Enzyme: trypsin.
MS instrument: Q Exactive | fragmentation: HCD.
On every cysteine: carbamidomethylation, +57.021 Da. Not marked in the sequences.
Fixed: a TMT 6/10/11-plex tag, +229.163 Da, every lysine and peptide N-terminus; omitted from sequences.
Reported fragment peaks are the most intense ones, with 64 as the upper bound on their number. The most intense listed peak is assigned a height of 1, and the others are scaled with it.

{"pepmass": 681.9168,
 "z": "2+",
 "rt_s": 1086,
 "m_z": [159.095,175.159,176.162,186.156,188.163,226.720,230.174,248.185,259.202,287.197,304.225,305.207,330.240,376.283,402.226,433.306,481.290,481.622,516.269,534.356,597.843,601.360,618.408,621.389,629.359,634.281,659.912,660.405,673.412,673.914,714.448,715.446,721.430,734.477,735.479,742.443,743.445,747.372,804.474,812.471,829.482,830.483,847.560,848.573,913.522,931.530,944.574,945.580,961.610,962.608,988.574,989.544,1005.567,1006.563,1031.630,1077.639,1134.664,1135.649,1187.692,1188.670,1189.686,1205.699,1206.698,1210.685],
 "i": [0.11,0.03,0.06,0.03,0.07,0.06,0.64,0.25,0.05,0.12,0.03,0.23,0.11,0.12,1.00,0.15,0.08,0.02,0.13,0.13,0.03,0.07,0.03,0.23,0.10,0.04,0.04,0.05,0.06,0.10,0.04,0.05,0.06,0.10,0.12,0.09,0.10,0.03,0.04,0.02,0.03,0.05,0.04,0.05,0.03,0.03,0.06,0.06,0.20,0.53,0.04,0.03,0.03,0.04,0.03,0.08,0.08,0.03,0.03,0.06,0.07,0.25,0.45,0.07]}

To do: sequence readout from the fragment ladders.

The precursor m/z of 681.9168 at charge 2+ translates to a neutral mass of 1361.819 Da.

y series (read from the C-terminus; start 19.018, water plus a proton):
y1 376.283: +357.265 = K(+229.16)
y2 433.306: +57.023 = G
y3 534.356: +101.050 = T
y4 621.389: +87.033 = S
y5 734.477: +113.088 = L/I
y6 847.560: +113.083 = L/I
y7 961.610: +114.050 = N
The last y ion falls 401.22 short of MH+, which corresponds to a gap that fits D + G, after taking off the terminal +229.16 (order open)

b-ion series, N-terminus onward, starting at 1.007 (a proton):
b1 287.197: +286.190 = G with the terminal +229.16
b2 402.226: +115.029 = perhaps D
b3 516.269: +114.043 = N
b4 629.359: +113.090 = L/I
b5 742.443: +113.084 = L/I
b6 829.482: +87.039 = S
The gap from the last b ion to the whole peptide (MH+, less water) is 515.33, which corresponds to a gap, not read here

Reading, N- to C-terminus: G<gap 115.029>NLLSTGK (unresolved stretches are given as masses). Leu and Ile weigh the same, so both are written L.

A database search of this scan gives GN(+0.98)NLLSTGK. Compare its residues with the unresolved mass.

N(+0.98) accounts for the 115.029 gap (calc. 115.027).
Whole peptide: calculated 1361.792 Da, measured 1361.819.

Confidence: almost certain
Fragment matches: 230.17 tag ion, 259.20 a1, 287.20 b1, 376.28 y1, 402.23 b2, 433.31 y2, 516.27 b3, 534.36 y3, 601.36 a4, 621.39 y4, 629.36 b4, 714.45 a5, 734.48 y5, 742.44 b5, 829.48 b6, 847.56 y6, 944.57 y7-NH3, 945.58 y7-NH3 13C, 961.61 y7